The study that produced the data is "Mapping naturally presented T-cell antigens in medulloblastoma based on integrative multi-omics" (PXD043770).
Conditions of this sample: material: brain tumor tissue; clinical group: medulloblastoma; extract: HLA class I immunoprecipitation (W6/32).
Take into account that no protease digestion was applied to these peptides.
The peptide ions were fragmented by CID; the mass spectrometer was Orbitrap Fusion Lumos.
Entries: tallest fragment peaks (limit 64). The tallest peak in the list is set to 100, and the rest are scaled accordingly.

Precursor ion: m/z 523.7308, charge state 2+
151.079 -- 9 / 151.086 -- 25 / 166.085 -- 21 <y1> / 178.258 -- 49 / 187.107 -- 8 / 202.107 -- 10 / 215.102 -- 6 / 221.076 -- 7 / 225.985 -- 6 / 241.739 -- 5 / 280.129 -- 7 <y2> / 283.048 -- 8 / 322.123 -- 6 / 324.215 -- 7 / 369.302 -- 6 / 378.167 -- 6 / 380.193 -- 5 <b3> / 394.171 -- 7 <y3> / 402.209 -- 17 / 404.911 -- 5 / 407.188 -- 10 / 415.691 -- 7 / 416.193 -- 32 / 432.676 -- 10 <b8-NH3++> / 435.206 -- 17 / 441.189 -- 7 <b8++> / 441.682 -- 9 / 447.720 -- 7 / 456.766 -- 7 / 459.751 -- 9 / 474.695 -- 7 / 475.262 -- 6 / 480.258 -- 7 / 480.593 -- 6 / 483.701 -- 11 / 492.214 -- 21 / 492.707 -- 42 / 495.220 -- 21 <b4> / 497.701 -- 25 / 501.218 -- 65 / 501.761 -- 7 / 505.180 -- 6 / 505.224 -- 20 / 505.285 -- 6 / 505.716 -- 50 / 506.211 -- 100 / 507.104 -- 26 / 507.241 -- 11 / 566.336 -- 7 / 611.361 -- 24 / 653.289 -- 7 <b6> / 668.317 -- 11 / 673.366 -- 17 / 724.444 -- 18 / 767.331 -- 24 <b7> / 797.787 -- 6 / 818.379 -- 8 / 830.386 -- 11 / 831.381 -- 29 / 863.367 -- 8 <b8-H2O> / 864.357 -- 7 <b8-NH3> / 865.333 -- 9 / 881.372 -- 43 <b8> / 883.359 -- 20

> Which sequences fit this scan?
EHIDGTNNF
Certainty: 0.99
Not ruled out: -